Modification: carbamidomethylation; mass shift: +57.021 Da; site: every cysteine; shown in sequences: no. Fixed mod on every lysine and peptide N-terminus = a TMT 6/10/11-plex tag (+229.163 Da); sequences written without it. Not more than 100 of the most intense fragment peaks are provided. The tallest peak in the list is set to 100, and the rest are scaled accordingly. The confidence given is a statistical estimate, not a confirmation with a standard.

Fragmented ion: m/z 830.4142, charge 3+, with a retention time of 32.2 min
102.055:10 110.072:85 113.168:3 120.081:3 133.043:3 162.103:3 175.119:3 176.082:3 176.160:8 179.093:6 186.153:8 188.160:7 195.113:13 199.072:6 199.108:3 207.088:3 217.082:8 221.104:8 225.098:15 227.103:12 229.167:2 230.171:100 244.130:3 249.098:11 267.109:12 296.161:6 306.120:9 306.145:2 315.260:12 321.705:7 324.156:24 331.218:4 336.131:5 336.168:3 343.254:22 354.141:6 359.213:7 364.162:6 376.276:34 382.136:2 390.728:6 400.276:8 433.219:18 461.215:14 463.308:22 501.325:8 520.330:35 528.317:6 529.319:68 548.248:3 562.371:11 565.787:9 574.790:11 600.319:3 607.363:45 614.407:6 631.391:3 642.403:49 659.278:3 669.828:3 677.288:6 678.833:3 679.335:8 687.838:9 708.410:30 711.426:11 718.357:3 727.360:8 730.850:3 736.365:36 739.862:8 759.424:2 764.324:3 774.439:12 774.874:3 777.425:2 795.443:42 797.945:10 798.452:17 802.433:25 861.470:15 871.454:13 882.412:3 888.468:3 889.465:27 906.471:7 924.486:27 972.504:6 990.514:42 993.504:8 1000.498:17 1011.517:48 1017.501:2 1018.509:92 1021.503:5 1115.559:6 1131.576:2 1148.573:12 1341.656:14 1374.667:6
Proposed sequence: LGELCSEPPEHSESTSGSK
Posterior probability: 99%
Alternative assignments: none
Mods: only the fixed ones | Theoretical neutral mass: 2488.2157 Da | Explained intensity: 84% | From protein: Dystonin (Dst, Q91ZU6) | Protein positions: 3283-3301 | Organism: Mus musculus | Measured neutral mass: 2488.221 Da
Explained peaks:
ion	m/z
imm. E	102.055
imm. H	110.072
imm. C(cam)	133.043
int(PP)	195.113
int(SE-H2O)	199.072
int(EP-CO)	199.108
int(HS-H2O)	207.088
int(SE)	217.082
int(HS)	225.098
int(EP)	227.103
tag ion	230.171
int(EH-H2O)	249.098
int(EH)	267.109
int(EPP-H2O)	306.145
a1	315.260
int(EPP)	324.156
int(EHS-H2O)	336.131
b1	343.254
int(EHS)	354.141
int(PEH)	364.162
y1	376.276
b2	400.276
int(PPEH)	461.215
y2	463.308
a3	501.325
y3	520.330
b3	529.319
int(PPEHS)	548.248
y9-H2O^2+	565.787
y9^2+	574.790
y4	607.363
a4	614.407
b4	642.403
int(PPEHSE)	677.288
y11-H2O^2+	678.833
y11^2+	687.838
y5	708.410
y12-H2O^2+	727.360
b11-H2O^2+	730.850
y12^2+	736.365
b11^2+	739.862
a5	774.439
y6-H2O	777.425
y6	795.443
b5	802.433
a6	861.470
b6-H2O	871.454
b14-H2O^2+	882.412
b6	889.465
y7-H2O	906.471
y7	924.486
a7	990.514
y8-H2O	993.504
b7-H2O	1000.498
y8	1011.517
b7	1018.509
b8	1115.559
y9	1148.573
b10	1341.656
y11	1374.667

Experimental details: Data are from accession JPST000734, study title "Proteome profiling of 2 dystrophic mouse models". organism=Mus musculus. The sample: strain: C57BL/6 background; material: tibialis anterior muscle; health: mixed: healthy and Duchenne muscular dystrophy models; multiplexed genotypes: wild type, mdx, mdx52 (3 mice each); fraction: IEF fraction 47. Cleavage enzyme: trypsin. Measured on Q Exactive (HCD).